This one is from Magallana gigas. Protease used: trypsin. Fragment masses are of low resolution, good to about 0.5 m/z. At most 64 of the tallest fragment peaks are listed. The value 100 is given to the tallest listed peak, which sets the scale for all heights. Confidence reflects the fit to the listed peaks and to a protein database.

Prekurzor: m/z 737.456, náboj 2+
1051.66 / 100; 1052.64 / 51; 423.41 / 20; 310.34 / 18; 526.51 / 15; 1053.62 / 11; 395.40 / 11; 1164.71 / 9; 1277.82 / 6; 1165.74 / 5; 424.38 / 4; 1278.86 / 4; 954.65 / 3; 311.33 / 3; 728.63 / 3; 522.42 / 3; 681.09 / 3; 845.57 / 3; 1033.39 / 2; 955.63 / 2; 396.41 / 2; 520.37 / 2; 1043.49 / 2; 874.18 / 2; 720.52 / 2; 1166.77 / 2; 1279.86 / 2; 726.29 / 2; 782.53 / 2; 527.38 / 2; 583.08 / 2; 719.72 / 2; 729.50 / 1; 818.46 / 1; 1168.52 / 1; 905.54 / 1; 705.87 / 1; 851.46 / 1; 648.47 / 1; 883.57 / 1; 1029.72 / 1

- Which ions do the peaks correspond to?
  954.65 -> y10 | 1051.66 -> y11 +P | 526.51 -> y11++ | 1164.71 -> y12 +L | 1277.82 -> y13 +I | 310.34 -> b3 +PVI | 423.41 -> b4 +L | 520.37 -> b5 +P | 845.57 -> b8 +PEV | 1029.72 -> b10 +AI | 395.40 -> a4 | 424.38 -> b4 13C | 955.63 -> y10 13C | 1052.64 -> y11 13C | 1165.74 -> y12 13C | 1278.86 -> y13 13C

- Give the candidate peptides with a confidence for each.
  PVILPPEVAIGALGK, secure

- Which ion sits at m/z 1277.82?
  m/z 1277.82 corresponds to y13, i.e. the last 13 residues (ILPPEVAIGALGK), charge 1+.

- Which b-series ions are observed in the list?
  b3, b4, b5, b8 and b10.

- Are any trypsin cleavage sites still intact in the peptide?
  There are none.